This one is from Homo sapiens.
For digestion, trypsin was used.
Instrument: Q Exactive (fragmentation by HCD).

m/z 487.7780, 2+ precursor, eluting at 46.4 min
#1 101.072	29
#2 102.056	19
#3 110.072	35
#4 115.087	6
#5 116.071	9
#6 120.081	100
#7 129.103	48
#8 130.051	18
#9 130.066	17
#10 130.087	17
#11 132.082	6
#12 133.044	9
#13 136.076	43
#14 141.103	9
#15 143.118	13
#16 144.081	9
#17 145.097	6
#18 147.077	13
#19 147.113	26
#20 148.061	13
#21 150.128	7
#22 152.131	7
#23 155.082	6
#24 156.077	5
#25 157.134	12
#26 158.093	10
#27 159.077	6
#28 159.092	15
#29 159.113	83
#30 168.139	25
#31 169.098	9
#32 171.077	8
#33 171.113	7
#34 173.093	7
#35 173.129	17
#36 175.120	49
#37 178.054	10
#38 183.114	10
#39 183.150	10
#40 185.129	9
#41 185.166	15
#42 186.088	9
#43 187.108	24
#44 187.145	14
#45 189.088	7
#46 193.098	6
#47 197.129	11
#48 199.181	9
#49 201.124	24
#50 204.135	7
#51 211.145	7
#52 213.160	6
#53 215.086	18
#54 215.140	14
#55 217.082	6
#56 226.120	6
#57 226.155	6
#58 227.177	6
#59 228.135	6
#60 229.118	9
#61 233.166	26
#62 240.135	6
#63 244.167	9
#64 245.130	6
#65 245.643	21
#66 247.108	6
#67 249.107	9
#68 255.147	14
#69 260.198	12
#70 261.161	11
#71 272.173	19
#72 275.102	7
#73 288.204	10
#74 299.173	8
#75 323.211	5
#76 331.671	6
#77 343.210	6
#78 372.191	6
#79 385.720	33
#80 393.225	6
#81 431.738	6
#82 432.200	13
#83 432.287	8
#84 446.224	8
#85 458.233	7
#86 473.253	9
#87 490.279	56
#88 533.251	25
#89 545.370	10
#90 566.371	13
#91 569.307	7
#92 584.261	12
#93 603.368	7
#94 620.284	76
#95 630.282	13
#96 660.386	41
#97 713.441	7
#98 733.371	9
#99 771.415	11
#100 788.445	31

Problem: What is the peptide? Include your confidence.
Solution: SVQGLPAFR, 99%

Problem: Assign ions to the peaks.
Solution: 101.072 immonium Q; 120.081 immonium F; 158.093 y_1-NH3; 159.113 a_2; 169.098 b_2-H2O; 175.120 y_1; 187.108 b_2; 245.643 y_4++; 299.173 int QGL; 372.191 b_4; 393.225 y_3; 473.253 y_4-NH3; 490.279 y_4; 603.368 y_5; 660.386 y_6; 771.415 y_7-NH3; 788.445 y_7

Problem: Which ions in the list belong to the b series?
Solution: b2 and b4.

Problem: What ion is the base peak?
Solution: m/z 120.081 corresponds to immonium F, i.e. the immonium ion of phenylalanine.

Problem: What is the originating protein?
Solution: Lysosome membrane protein 2 (SCARB2, Q14108), residues 286 to 294.